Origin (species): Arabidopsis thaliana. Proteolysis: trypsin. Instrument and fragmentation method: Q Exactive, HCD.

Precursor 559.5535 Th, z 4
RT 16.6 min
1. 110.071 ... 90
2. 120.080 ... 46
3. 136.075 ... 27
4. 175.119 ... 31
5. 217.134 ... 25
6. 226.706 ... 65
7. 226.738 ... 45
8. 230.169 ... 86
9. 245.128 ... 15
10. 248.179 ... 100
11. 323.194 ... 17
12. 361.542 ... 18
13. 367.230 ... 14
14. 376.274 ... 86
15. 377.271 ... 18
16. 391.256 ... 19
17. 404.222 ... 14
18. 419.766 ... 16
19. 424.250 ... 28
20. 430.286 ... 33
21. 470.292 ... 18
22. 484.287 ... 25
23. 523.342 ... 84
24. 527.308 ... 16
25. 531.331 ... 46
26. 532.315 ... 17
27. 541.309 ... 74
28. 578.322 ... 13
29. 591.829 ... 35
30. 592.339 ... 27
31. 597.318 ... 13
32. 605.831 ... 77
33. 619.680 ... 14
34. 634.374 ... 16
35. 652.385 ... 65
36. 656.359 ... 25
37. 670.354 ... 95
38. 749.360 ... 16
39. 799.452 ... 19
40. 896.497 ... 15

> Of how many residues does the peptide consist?
Peptide length = 13 residues.

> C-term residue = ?
Lysine, written K.

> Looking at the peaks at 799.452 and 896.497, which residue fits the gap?
Peak-to-peak difference 97.045; matches proline (P), residue mass 97.053.

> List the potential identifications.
{"[+229.1629]-K[+229.1629]GHGENEEPFEFK[+229.1629]": "near certain"}

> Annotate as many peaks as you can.
mz,ion
110.071,imm H
120.080,imm F
217.134,internal-PF-CO
230.169,intact tag
245.128,internal-PF
323.194,b5 3+
376.274,y1
377.271,y1 iso1
391.256,b3 2+
404.222,b7 3+
419.766,b4 2+
484.287,b5 2+
523.342,y2
541.309,b6 2+
597.318,b7-NH3 2+
605.831,b7 2+
634.374,y3-H2O
652.385,y3
670.354,b8 2+
799.452,y4
896.497,y5

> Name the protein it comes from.
Peptidyl-prolyl cis-trans isomerase FKBP62 (FKBP62, Q38931), residues 310 to 322 (other genes whose proteins hold it: 3).

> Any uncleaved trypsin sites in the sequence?
1 found, after K1.